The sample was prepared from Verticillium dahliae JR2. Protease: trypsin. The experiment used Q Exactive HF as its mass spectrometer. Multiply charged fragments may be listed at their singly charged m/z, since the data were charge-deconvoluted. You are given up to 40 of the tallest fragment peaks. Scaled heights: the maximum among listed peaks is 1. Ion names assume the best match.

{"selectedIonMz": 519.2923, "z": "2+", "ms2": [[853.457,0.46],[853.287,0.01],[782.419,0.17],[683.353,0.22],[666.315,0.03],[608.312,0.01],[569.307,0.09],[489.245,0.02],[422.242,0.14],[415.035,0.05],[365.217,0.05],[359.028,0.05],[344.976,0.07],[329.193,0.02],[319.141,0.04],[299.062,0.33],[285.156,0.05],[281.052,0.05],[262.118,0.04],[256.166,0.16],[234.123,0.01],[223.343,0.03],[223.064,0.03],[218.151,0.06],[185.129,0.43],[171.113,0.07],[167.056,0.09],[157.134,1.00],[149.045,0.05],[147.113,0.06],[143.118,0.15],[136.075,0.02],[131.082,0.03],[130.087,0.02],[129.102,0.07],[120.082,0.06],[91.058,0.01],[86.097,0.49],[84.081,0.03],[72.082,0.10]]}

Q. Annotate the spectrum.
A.
y1	147.113
y2	218.151
y3	365.217
y4	422.242
y5	569.307
y5^2	285.156
y6	683.353
y7	782.419
y8	853.457
b2	185.129
b3	256.166
y1-H2O	129.102
y1-NH3	130.087
y6-NH3	666.315
a2	157.134
int(AV-CO)	143.118
int(AV)	171.113
int(NF-CO)	234.123
int(NF)	262.118
int(NFG)	319.141
V immonium	72.082
K-NH3 immonium	84.081
L/I immonium	86.097
F immonium	120.082

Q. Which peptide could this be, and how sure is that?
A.
- AIAVNFGFAK (prob. 99%)

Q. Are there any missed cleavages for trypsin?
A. The peptide contains none.